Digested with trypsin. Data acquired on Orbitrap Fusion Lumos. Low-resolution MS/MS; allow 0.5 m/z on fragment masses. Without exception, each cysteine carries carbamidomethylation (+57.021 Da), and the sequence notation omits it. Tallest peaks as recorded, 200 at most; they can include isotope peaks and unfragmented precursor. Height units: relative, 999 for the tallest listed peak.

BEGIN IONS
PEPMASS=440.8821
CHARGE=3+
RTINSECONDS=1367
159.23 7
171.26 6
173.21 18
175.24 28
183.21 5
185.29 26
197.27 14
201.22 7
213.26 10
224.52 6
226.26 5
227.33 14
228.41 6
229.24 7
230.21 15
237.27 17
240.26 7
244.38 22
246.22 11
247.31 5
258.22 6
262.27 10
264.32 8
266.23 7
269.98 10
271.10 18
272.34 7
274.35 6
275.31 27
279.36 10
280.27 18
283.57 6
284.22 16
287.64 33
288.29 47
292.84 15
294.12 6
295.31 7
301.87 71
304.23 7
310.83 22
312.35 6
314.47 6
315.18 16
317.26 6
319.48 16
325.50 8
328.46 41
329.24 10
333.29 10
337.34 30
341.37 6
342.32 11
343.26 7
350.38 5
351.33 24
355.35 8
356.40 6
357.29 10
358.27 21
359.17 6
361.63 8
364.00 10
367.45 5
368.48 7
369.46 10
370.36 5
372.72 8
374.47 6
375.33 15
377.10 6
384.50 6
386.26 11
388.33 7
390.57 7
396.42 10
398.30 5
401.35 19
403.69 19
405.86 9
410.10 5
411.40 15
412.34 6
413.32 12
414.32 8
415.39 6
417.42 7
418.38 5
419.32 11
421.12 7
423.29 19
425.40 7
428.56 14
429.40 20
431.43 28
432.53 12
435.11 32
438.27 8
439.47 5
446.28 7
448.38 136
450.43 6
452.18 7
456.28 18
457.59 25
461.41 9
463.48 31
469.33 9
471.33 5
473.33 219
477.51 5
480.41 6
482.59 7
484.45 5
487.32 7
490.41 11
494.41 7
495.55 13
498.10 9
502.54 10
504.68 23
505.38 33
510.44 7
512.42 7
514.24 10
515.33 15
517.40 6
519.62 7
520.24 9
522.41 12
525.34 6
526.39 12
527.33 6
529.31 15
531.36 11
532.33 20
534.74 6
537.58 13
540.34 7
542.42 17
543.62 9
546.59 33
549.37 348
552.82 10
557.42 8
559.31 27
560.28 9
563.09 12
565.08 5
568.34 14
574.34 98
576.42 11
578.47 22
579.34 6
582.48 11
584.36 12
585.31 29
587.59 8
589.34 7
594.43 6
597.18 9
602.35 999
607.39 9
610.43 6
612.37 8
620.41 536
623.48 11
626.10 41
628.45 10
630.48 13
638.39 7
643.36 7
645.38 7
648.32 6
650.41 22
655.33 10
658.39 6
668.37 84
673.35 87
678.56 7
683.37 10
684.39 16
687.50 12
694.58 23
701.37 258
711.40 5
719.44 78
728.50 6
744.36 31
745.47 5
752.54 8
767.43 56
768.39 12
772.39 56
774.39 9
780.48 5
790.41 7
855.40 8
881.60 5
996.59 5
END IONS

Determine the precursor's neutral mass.
Taking the proton mass 1.00728 off the m/z and then multiplying by 3 gives 1319.624 Da.

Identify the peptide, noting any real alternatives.
SRNDEVATCIR
How sure: 99%

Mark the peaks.
- y1, 175.24
- y2, 288.29
- y3, 448.38
- y4, 549.37
- y4^2+, 275.31
- y5, 620.41
- y5^2+, 310.83
- y6, 719.44
- b3, 358.27
- b4, 473.33
- b5, 602.35
- b6, 701.37
- b7, 772.39
- y4-NH3, 532.33
- b5-NH3, 585.31
- b3 M+1, 359.17

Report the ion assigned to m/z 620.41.
That's y5 at m/z 620.41, in other words the last 5 residues (ATCIR), charge 1+.

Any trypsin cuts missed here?
Cleavage did not occur after R2; the total is 1.

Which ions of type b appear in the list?
b3, b4, b5, b6 and b7.